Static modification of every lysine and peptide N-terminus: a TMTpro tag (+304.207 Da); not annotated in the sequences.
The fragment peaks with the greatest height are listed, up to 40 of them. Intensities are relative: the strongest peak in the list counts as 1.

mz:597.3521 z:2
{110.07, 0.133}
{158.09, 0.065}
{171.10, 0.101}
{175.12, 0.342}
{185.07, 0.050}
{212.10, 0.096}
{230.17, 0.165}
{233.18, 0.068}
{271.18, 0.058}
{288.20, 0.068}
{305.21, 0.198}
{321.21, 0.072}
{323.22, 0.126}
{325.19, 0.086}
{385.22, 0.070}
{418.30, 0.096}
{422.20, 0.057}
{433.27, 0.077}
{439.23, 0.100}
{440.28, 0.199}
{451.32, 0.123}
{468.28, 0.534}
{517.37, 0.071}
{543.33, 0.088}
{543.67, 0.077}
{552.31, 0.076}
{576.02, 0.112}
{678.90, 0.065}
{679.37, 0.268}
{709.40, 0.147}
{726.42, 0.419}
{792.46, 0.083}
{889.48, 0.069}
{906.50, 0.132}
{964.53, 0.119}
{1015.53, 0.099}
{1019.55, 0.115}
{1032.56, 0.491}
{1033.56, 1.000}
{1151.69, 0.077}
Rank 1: YPNLNLR (99%)
Formula: C48[13C]7H89N13[15N]2O14
Theoretical neutral mass: 1192.6889 Da
Precursor error: +0.6 ppm
Cleavages seen: 5 of 6
From protein: [F-actin]-monooxygenase MICAL1 (Mical1, Q8VDP3)
Residues: 466-472
Observed mass: 1192.690 Da
Order taken from the database: P2-N3
Identified fragments: 158.09 [y1-NH3]; 175.12 [y1]; 271.18 [y2-NH3]; 288.20 [y2]; 305.21 [whole tag]; 325.19 [int. PNL]; 385.22 [y3-NH3]; 439.23 [int. PNLN]; 440.28 [a1]; 468.28 [b1]; 552.31 [int. PNLNL]; 679.37 [b3]; 709.40 [y6-NH3]; 726.42 [y6]; 792.46 [b4]; 906.50 [b5]

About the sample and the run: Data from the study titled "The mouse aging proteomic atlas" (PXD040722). This sample is of Mus musculus origin. Recorded for this sample: strain: C57BL/6J; genotype: wild type; mixed in run: ages 6, 15, 24 and 30 months. Digestion was done with trypsin. Analysis was carried out on Orbitrap Fusion Lumos.